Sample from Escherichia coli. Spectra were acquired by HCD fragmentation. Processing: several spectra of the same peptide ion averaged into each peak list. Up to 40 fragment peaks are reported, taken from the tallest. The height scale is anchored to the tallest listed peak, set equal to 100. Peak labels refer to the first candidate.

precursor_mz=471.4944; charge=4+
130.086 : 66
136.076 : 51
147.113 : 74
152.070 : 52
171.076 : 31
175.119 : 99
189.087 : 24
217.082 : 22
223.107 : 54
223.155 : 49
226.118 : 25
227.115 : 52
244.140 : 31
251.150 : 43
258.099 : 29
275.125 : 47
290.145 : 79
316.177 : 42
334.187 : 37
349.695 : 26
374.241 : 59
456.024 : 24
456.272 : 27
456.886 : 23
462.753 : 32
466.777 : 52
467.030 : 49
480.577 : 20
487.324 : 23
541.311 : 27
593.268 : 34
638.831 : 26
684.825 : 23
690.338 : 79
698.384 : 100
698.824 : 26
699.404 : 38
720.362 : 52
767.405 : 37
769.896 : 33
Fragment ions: y1 (147.113) | y4 (374.241) | y5 (487.324) | y11^2+ (638.831) | y12^2+ (720.362) | y12^3+ (480.577) | y13^2+ (769.896) | b2 (217.082) | b11^2+ (698.824) | y1-NH3 (130.086) | b9-NH3^2+ (593.268) | a2 (189.087) | imm Y (136.076)
Candidate peptides:
#1 TDKVYYHHT[+57.0215]GHIGGIK - highly likely, 90%
Molecular formula: C85H127N25O24
Share of listed intensity explained: 30%
From protein: Large ribosomal subunit protein uL13 (rplM, P0AA10)
Location: 70-85
Residues the ladder does not order: T1-D2, Y6-H11, G13-I15